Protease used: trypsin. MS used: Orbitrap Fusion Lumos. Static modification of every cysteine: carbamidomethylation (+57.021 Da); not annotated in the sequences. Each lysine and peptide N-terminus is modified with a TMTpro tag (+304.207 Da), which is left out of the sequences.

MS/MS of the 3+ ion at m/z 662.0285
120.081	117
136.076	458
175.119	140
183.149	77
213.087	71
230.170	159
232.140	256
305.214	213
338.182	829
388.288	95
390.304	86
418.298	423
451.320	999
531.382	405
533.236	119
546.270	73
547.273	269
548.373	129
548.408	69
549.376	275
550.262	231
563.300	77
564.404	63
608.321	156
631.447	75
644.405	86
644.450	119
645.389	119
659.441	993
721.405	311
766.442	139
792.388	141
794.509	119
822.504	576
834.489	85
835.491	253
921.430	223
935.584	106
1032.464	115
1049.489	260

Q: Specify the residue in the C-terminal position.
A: Arginine, i.e. R.

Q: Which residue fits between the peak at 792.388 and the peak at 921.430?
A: The residue matching the gap of 129.042 is glutamate (E), residue mass 129.043.

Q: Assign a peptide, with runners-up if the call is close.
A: LLQYIQEEIPDYR (prob. 0.99)

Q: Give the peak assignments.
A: imm(Y) 136.076, y1 175.119, int PD 213.087, whole tag 305.214, y2 338.182, a1 390.304, b1 418.298, b2 531.382, y4-NH3 533.236, y4 550.262, a3 631.447, b3 659.441, y6 792.388, a4 794.509, b4 822.504, y7 921.430, b5 935.584, y8-NH3 1032.464, y8 1049.489

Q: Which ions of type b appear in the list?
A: b1, b2, b3, b4 and b5.

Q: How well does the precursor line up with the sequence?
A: theoretical_mz=662.0285; error=-0.1 ppm.

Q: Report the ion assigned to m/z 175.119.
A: The peak at m/z 175.119 belongs to y1, i.e. the last residue (R), charge 1+.

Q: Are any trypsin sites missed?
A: No, none.